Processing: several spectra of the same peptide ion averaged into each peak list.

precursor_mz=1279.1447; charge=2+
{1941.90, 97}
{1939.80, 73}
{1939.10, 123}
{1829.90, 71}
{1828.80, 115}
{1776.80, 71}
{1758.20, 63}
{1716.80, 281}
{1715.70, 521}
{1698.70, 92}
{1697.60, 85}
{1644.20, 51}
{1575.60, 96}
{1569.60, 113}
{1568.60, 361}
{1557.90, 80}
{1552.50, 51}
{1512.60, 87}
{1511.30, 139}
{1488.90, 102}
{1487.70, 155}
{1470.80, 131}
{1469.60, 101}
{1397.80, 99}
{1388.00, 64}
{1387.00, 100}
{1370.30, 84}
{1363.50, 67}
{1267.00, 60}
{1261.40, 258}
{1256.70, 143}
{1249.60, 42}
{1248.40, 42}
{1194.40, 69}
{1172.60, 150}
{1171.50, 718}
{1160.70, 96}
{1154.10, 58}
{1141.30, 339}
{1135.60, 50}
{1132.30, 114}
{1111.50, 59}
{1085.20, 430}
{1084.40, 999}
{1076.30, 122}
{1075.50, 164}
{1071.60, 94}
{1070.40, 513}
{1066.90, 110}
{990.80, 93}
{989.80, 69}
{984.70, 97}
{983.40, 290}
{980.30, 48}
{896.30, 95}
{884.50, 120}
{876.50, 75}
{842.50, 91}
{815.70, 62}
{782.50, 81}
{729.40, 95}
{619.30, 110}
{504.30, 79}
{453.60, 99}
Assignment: IYIPELIFGNLLTSSNYDDNQK (prob. 0.99)
PTMs: none | Elemental formula: C116H177N27O38 | Calculated monoisotopic mass: 2556.2748 Da | Matched intensity: 66% | Bond coverage: 14 of 21 | Source protein: DNA topoisomerase 2 (top2, P08096) | Location: 180-201 | Order taken from the database: I1-Y2, P4-E5, G9-N10, D19-K22
Ion assignments:
{1941.90, 97} [y17]
{1939.80, 73} [none]
{1939.10, 123} [b17]
{1829.90, 71} [y16 M+1]
{1828.80, 115} [y16]
{1776.80, 71} [none]
{1758.20, 63} [none]
{1716.80, 281} [y15 M+1]
{1715.70, 521} [y15]
{1698.70, 92} [none]
{1697.60, 85} [none]
{1644.20, 51} [none]
{1575.60, 96} [none]
{1569.60, 113} [y14 M+1]
{1568.60, 361} [y14]
{1557.90, 80} [b14-NH3]
{1552.50, 51} [none]
{1512.60, 87} [none]
{1511.30, 139} [none]
{1488.90, 102} [none]
{1487.70, 155} [b13]
{1470.80, 131} [b13-NH3]
{1469.60, 101} [none]
{1397.80, 99} [y12]
{1388.00, 64} [b12 M+1]
{1387.00, 100} [b12]
{1370.30, 84} [none]
{1363.50, 67} [none]
{1267.00, 60} [none]
{1261.40, 258} [none]
{1256.70, 143} [b11-NH3]
{1249.60, 42} [none]
{1248.40, 42} [none]
{1194.40, 69} [none]
{1172.60, 150} [y10 M+1]
{1171.50, 718} [y10]
{1160.70, 96} [b10]
{1154.10, 58} [none]
{1141.30, 339} [y20²⁺]
{1135.60, 50} [none]
{1132.30, 114} [none]
{1111.50, 59} [none]
{1085.20, 430} [none]
{1084.40, 999} [y19²⁺]
{1076.30, 122} [none]
{1075.50, 164} [y19-H2O²⁺]
{1071.60, 94} [y9 M+1]
{1070.40, 513} [y9]
{1066.90, 110} [none]
{990.80, 93} [none]
{989.80, 69} [none]
{984.70, 97} [none]
{983.40, 290} [y8]
{980.30, 48} [none]
{896.30, 95} [y7]
{884.50, 120} [none]
{876.50, 75} [none]
{842.50, 91} [b7]
{815.70, 62} [none]
{782.50, 81} [y6]
{729.40, 95} [b6]
{619.30, 110} [y5]
{504.30, 79} [y4]
{453.60, 99} [none]

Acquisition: The sample is from Schizosaccharomyces pombe. Fragment ions were generated by CID. Fragment tolerance: 0.5 m/z.